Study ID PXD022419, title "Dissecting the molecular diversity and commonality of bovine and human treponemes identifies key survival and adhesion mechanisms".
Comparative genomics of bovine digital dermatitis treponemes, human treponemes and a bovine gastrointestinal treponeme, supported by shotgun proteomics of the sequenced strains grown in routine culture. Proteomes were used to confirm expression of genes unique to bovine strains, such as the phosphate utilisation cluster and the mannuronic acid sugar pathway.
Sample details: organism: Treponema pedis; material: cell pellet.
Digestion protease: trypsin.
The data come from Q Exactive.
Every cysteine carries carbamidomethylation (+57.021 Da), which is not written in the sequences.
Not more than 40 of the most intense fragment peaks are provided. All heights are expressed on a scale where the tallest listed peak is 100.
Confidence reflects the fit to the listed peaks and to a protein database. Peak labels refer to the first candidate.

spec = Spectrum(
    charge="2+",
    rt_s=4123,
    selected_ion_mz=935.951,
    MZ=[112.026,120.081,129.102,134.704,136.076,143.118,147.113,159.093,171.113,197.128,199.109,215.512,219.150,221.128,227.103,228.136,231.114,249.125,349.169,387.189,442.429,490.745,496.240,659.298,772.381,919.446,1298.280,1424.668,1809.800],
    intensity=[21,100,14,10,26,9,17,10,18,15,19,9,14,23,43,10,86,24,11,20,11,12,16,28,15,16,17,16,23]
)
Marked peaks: 120.081 imm F | 129.102 y1-H2O | 136.076 imm Y | 147.113 y1 | 221.128 a2 | 227.103 internal-PE | 231.114 b2-H2O | 249.125 b2 | 349.169 y3 | 496.240 y4 | 659.298 y5 | 772.381 y6 | 919.446 y7
Candidates, best first: {"FTLPESYNFLYFSDK": "99%"}
Explained intensity: 64%
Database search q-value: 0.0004
Source protein: U32 family peptidase (TPE_1022, S5ZZ67)
Protein positions: 635-649
Observed mass: 1869.887 Da